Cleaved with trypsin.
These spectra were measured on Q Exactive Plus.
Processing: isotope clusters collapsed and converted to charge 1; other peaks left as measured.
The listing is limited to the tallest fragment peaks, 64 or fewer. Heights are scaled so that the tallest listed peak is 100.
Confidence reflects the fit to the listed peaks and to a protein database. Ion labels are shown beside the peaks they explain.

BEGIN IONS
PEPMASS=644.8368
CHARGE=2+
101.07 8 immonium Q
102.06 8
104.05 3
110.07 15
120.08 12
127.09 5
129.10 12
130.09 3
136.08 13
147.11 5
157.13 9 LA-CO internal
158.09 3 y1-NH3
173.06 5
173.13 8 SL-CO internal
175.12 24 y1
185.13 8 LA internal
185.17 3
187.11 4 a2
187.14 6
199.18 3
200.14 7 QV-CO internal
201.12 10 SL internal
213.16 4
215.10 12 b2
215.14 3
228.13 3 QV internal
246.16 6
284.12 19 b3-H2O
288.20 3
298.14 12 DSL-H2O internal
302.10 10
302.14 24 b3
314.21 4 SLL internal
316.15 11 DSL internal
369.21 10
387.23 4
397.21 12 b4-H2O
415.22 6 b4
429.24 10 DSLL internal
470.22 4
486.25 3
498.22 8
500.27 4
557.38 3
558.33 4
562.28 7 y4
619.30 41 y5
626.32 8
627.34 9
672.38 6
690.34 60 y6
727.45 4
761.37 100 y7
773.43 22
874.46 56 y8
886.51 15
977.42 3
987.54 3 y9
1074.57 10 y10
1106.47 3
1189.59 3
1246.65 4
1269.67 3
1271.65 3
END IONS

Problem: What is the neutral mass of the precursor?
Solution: 1287.659 Da, the result of (m/z minus 1.00728) times 2.

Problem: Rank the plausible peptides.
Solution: VDSLLAAGC[+57.0215]QVR
ID confidence: very strong

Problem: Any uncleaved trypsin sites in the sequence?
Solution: No, none.